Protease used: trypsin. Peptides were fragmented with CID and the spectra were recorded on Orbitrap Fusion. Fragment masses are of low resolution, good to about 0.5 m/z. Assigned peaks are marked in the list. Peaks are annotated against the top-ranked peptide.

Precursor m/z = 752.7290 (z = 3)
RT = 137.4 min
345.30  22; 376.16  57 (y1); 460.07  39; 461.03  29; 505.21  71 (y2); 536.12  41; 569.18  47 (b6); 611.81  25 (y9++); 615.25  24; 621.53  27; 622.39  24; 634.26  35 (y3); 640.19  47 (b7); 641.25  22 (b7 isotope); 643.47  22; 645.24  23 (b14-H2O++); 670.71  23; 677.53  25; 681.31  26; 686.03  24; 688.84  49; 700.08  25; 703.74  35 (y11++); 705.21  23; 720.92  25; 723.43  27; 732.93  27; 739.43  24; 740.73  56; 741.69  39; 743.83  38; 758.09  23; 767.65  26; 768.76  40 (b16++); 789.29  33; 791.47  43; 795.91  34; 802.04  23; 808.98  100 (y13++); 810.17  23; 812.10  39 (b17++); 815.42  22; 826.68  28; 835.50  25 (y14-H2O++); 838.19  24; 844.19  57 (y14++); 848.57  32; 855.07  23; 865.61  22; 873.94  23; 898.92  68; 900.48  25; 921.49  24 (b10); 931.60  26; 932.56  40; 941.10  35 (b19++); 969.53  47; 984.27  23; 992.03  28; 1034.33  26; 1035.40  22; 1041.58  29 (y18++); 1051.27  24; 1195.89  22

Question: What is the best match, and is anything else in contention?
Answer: SSPPSIAPLALDSADLSEEK[TMT6plex] (99%)

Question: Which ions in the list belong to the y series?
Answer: y1, y2, y3, y9, y11, y13, y14 and y18.

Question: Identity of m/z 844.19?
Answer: m/z 844.19 is identified as y14++, representing the last 14 residues (APLALDSADLSEEK), charge 2+.

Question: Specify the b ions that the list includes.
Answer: b6, b7, b10, b16, b17 and b19.